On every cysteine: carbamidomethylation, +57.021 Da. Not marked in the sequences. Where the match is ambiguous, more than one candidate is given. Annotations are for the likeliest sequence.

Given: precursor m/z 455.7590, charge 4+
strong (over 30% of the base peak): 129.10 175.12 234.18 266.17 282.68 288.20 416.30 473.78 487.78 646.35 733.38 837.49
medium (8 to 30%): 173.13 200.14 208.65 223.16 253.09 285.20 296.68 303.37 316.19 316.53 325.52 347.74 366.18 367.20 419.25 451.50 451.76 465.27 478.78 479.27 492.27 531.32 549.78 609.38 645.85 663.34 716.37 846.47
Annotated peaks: no assignments
Interpretation: unknown
Neutral mass: 1819.007 Da

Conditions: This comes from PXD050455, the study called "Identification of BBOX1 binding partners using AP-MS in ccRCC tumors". The specimen is from Homo sapiens. Experimental condition: material: cell-derived xenograft tumor; extract: HA-agarose immunoprecipitate, tryptic digest. The digesting enzyme was trypsin. The fragmentation method was HCD, and the measurements were made on Q Exactive HF.